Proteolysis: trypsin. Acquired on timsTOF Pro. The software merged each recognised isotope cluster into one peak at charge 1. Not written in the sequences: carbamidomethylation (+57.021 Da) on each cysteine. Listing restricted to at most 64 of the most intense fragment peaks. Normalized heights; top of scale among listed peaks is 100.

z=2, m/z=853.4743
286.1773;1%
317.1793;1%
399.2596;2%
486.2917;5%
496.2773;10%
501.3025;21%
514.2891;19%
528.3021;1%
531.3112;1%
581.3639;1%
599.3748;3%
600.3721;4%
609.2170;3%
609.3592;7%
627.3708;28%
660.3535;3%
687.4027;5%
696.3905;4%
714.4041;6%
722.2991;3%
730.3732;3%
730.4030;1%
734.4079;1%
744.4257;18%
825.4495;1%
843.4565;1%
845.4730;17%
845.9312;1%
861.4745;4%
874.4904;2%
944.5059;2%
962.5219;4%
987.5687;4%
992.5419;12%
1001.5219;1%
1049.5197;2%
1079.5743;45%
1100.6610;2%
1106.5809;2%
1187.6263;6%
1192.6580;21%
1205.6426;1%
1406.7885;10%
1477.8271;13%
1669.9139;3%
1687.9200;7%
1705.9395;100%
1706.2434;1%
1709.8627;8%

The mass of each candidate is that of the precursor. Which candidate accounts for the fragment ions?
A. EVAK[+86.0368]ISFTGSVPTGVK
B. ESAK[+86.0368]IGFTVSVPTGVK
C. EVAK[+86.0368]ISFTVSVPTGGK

EVAK[+86.0368]ISFTGSVPTGVK (A). Match counts for b and y ions: 17 for A, 5 for B and 12 for C.

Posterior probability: 90%
Peaks accounted for: 286.18: y3-NH3+; 399.26: internal-AK[+86.0368]I; 486.29: a4+; 496.28: b4-H2O+; 501.30: y5+; 514.29: b4+; 599.37: a5+; 600.37: y6+; 609.36: b5-H2O+; 627.37: b5+; 687.40: y7+; 696.39: b6-H2O+; 714.40: b6+; 744.43: y8+; 843.46: b7-H2O+; 845.47: y9+; 861.47: b7+; 944.51: b8-H2O+; 962.52: b8+; 992.54: y10+; 1001.52: b9-H2O+; 1079.57: y11+; 1106.58: b10+; 1187.63: b11-H2O+; 1192.66: y12+; 1205.64: b11+; 1406.79: y13+; 1477.83: y14+; 1705.94: prec+